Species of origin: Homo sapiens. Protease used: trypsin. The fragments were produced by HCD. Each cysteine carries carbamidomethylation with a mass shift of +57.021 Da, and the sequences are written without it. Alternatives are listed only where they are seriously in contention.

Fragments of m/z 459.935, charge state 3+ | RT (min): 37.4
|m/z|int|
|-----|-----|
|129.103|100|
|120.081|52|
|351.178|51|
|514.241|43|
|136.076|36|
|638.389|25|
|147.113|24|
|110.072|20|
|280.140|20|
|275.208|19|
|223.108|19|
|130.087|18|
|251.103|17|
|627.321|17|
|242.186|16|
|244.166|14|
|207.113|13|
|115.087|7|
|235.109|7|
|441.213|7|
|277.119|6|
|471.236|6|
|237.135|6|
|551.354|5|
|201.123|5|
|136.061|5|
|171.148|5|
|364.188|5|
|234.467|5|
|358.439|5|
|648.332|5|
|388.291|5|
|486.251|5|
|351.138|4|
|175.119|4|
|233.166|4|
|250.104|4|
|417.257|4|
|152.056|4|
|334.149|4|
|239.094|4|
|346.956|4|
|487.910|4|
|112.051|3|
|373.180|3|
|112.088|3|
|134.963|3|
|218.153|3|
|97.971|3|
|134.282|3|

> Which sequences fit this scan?
[Carbamyl]-VHAYIISYLKK (prob. 0.99)

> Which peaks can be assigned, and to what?
y1 at 147.113 | y2 at 275.208 | y3 at 388.291 | y4 at 551.354 | y5 at 638.389 | b2 at 280.140 | b3 at 351.178 | b4 at 514.241 | b5 at 627.321 | y1-H2O at 129.103 | y1-NH3 at 130.087 | a1 at 115.087 | IS internal at 201.123 | AY-CO internal at 207.113 | SY-CO internal at 223.108 | AY internal at 235.109 | LK internal at 242.186 | SY internal at 251.103 | ISY internal at 364.188 | Imm-H at 110.072 | Imm-Y at 136.076

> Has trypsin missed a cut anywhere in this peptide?
Missed cleavages: 1; C-terminal to K10.